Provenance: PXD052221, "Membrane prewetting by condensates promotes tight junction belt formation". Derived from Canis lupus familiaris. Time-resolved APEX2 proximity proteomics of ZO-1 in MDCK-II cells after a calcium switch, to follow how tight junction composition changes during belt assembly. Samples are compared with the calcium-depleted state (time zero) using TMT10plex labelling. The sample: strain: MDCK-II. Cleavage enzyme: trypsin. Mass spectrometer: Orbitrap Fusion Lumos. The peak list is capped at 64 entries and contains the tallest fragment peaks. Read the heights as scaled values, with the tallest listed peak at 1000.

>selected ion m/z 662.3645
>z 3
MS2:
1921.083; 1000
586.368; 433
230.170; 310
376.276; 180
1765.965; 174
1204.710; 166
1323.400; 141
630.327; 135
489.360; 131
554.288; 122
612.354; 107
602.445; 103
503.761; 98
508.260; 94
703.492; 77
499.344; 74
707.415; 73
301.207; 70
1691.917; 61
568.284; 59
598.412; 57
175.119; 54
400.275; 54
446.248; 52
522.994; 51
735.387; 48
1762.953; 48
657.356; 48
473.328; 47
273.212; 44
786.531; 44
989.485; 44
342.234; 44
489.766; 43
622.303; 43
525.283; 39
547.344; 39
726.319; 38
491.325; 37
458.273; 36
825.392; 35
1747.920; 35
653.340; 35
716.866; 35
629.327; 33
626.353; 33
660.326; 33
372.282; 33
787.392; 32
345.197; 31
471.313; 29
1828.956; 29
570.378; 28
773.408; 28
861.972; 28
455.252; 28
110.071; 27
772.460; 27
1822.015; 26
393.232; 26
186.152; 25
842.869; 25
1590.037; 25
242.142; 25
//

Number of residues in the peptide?
Number of residues: 12.

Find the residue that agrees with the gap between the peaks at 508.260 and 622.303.
Between the peaks lies a gap of 114.043, matching asparagine (N), for which the residue mass is 114.043.

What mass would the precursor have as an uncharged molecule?
The neutral mass is 1984.072 Da, from (m/z − 1.00728) × 3.

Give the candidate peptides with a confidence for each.
[+229.1629]-YDNLRDEM[+15.9949]TIIK[+229.1629] [confident]

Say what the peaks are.
intact tag: 230.170
y_1: 376.276
y_2: 489.360
y_3: 602.445
b_6²⁺: 503.761
b_2: 508.260
y_4: 703.492
b_7²⁺: 568.284
b_5²⁺: 446.248
b_4: 735.387
y_5-CH4SO: 786.531
b_6-NH3: 989.485
b_3: 622.303
b_1: 393.232

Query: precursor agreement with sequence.
Expected m/z 662.3641; deviation +0.6 ppm.

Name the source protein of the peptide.
Unconventional myosin-Vb (MYO5B, A0A8P0T007), residues 1132 to 1143.

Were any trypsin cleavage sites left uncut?
1 skipped, after R5.

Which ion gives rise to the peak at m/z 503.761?
m/z 503.761 represents b_6²⁺, namely the first 6 residues (YDNLRD), charge 2+.